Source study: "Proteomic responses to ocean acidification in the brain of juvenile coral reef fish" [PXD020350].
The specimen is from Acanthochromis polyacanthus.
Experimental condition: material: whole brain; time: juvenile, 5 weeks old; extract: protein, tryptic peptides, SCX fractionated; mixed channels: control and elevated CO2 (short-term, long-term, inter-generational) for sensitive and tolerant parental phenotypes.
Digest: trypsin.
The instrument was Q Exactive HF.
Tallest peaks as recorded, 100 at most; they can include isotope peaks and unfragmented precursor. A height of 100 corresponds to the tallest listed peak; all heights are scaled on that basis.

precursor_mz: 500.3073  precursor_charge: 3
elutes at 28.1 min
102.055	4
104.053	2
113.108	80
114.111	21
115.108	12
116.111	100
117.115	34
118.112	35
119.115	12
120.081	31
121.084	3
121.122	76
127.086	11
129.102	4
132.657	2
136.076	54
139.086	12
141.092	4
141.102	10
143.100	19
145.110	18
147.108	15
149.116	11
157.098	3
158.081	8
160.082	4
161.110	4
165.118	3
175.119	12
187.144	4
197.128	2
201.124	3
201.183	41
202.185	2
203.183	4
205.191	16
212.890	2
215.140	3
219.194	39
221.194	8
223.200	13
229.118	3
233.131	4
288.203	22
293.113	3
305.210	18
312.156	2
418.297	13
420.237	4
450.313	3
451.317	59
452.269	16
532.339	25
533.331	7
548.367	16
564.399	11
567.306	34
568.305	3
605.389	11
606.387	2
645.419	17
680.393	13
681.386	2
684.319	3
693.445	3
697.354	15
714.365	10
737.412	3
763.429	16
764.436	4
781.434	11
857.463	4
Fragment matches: 451.317 [y1 +K(itraq8)], 548.367 [y2 +P], 605.389 [y3 +G], 567.306 [b2 +(itraq8)-FD], 680.393 [b3 +L], 781.434 [b4 +T], 763.429 [b4-H2O], 305.210 [whole tag], 113.108 [reporter ion], 114.111 [reporter ion], 115.108 [reporter ion], 116.111 [reporter ion], 117.115 [reporter ion], 118.112 [reporter ion], 119.115 [reporter ion], 121.122 [reporter ion], 568.305 [b2 13C], 606.387 [y3 13C], 764.436 [b4-H2O 13C]
Peptide: (itraq8)-FDLTLGPK(itraq8)
How sure: 0.99
Not ruled out: none found
Molecular formula: C56[13C]14H115N15[15N]2O18
Theoretical neutral mass: 1497.9016 Da
Residues the ladder does not order: F1-D2